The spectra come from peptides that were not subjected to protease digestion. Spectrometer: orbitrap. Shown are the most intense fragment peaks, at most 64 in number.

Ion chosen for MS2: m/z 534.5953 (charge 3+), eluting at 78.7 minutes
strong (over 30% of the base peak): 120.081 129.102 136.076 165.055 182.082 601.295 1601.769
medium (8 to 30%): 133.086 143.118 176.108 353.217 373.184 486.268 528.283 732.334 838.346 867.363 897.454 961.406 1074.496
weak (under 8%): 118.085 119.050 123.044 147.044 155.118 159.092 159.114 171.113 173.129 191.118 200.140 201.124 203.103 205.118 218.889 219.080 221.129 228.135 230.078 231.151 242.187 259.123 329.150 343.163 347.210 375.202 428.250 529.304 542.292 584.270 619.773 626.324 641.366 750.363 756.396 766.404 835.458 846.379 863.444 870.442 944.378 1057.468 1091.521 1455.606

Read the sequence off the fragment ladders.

The precursor ion at m/z 534.5953 carries charge 3+, so its neutral mass is 1600.764 Da.

y-ion series, C-terminus onward, starting at 19.018 (water plus a proton):
y1 182.082: +163.064 = Y
y2 329.150: +147.068 = F
y4 528.283: +199.133 = tentatively A + K, order unknown
y5 641.366: +113.083 = L/I
y6 756.396: +115.030 = D
y7 870.442: +114.046 = N
End of the y ladder to MH+: 731.33 = a gap that this step does not resolve

Starting from a proton (1.007), the b series reads from the N-terminus:
b ion 373.184: +372.177 = tentatively W + W
b ion 486.268: +113.084 = L/I
b ion 601.295: +115.027 = D
b ion 732.334: +131.039 = M
b ion 846.379: +114.045 = N
b ion 961.406: +115.027 = D
b ion 1074.496: +113.090 = L/I

These singly charged ions give only part of the sequence: <372.177>LDMNDL<199.133>FY. L = Leu or Ile.

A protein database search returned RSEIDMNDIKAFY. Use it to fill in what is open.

- RSE: calculated 372.176, observed 372.177
- KA: calculated 199.132, observed 199.133
Peptide mass: 1600.756 Da (calculated).

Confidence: very high
Ions assigned:
601.295	b5
120.081	imm. F
136.076	imm. Y
182.082	y1
1601.769	precursor
961.406	b8
373.184	b3
732.334	b6
486.268	b4
528.283	y4
1074.496	b9
944.378	b8-NH3
641.366	y5
343.163	int(NDI)
230.078	int(ND)
1057.468	b9-NH3
428.250	int(DIKA)
242.187	int(IK)
846.379	b7
329.150	y2
756.396	y6
347.210	int(KAF)
584.270	b5-NH3
870.442	y7
200.140	int(KA)